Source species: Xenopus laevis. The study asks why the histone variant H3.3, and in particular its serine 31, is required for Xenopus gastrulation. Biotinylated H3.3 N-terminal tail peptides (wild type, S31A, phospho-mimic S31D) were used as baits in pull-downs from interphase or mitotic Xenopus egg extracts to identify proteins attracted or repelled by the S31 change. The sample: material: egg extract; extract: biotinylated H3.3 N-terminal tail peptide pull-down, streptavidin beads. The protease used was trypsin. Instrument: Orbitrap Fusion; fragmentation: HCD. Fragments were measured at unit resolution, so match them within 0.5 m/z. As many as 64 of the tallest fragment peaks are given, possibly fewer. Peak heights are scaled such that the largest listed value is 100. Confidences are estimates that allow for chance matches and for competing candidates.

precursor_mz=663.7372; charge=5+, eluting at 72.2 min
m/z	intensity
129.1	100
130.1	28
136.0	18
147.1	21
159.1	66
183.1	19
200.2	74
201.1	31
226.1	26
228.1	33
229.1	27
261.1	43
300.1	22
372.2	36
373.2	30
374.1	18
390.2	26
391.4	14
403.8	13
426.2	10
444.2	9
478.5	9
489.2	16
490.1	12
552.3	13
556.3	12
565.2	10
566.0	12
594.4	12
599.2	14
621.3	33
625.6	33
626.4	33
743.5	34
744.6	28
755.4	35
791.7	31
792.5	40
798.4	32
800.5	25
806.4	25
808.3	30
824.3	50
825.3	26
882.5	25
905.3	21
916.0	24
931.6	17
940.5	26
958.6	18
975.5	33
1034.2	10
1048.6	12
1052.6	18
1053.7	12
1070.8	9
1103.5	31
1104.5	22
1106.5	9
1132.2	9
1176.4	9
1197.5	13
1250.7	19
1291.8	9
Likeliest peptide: NIIHGSDSVESANKEIALWFKDEELVENK
Est. probability: 99%
Other candidates: none in contention
Elemental formula: C146H228N38O50; Error: +0.9 ppm; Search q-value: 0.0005; Neutral mass: 3313.650 Da; Order not shown by the fragments: N1-I2, I3-S8, S11-E15, I16-W19, D22-L25
Labelled peaks:
y1-H2O: 129.1
a2: 200.2
imm. W: 159.1
b8: 824.3
y2: 261.1
y3-H2O: 372.2
y19+++: 755.4
b2: 228.1
y8: 975.5
y20+++: 798.4
b15++: 791.7
y9: 1103.5
b8 iso1: 825.3
y3: 390.2
b8-H2O: 806.4
y9 iso1: 1104.5
y1: 147.1
y10: 1250.7
b10: 1052.6
y4: 489.2
y9++: 552.3
b10 iso1: 1053.7
y19++: 1132.2
b20++: 1106.5